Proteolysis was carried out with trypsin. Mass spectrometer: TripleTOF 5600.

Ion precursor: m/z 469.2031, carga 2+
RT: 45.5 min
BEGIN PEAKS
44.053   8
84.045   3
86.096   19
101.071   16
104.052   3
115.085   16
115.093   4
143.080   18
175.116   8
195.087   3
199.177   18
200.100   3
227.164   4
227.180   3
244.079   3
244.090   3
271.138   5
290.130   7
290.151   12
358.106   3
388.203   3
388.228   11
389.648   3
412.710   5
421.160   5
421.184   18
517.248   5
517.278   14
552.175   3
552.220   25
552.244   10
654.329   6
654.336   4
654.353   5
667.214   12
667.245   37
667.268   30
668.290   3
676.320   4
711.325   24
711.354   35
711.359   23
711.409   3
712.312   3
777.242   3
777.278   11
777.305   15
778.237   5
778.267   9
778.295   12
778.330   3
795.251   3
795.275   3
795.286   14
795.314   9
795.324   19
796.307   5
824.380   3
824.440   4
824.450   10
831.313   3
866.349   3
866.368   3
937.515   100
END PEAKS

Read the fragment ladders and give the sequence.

The precursor, m/z 469.2031 with charge state 2+, has neutral mass 936.392 Da.

Starting from water plus a proton (19.018), the y series reads from the C-terminus:
y1 175.116: +156.098 = R
y2 290.151: +115.035 = D
y3 421.184: +131.033 = M
y4 552.220: +131.036 = M
y5 667.245: +115.025 = D
y6 795.314: +128.069 = Q
y7 866.349: +71.035 = A
What is left from the last y ion to MH+: 71.05 = A

Start at 1.007 (a proton) and follow the b series from the N-terminus:
b2 143.080: +142.073 = tentatively A + A
b3 271.138: +128.058 = Q

Peptide match AAQDMMDR; calc. mass 936.379 Da.

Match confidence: very high, 99%
What each peak is: 84.045 = immonium Q-NH3, 101.071 = immonium Q, 104.052 = immonium M, 115.085 = a2, 143.080 = b2, 175.116 = y1, 271.138 = b3, 290.151 = y2, 389.648 = y6-NH3++, 421.184 = y3, 552.220 = y4, 667.245 = y5, 777.305 = y6-H2O, 778.295 = y6-NH3, 795.314 = y6, 796.307 = y6 isotope, 866.349 = y7
Probable second peptide in the scan: IIGHEGVGR/2 at m/z 469.27, with 388.228 = y4, 654.329 = y6, 711.354 = y7, 824.440 = y8